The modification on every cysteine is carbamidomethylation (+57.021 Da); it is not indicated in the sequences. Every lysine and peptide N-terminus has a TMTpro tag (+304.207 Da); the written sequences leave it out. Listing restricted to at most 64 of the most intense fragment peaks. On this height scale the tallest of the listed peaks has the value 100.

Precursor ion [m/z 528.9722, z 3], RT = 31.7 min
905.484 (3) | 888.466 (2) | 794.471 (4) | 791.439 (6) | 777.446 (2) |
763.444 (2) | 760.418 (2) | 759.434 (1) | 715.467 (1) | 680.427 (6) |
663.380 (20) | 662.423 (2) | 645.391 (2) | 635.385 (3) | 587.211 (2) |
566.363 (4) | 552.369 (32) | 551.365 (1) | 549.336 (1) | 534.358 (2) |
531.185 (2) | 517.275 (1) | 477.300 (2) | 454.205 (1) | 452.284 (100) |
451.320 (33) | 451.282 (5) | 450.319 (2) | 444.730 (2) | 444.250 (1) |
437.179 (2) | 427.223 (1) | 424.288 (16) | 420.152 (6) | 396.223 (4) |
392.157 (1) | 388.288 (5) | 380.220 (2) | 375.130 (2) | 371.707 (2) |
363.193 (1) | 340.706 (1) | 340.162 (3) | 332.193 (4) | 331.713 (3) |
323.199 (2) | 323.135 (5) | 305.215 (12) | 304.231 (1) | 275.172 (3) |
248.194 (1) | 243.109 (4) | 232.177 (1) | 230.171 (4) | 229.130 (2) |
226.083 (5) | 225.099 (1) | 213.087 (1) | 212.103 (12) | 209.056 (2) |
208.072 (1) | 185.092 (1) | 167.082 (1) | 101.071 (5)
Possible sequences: {"FPNQNQTK": "99%"}
Error: +1.9 ppm
Share of listed intensity explained: 74%
Bond coverage: 7 of 7
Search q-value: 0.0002
Protein match: Cytochrome c oxidase subunit 6B1 (Cox6b1, P56391)
Residues: 21-28
Observed mass: 1583.895 Da
Residues the ladder does not order: none
Peak identities:
101.071	Imm-Q
212.103	int(PN)
243.109	int(NQ)
305.215	intact tag
331.713	y3-H2O++
340.162	int(PNQ)
424.288	a1+
451.320	y1+
452.284	b1+
454.205	int(PNQN)
534.358	y2-H2O+
549.336	b2+
552.369	y2+
635.385	a3+
662.423	y3-H2O+
663.380	b3+
680.427	y3+
763.444	a4+
777.446	y4-NH3+
791.439	b4+
794.471	y4+
905.484	b5+

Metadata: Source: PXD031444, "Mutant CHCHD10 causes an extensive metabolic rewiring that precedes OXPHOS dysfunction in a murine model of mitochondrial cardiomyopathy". The sample derives from Mus musculus. The sample: material: heart. Peptides were generated by digestion with trypsin. For these measurements the instrument was Orbitrap Fusion Lumos and fragmentation was done by HCD.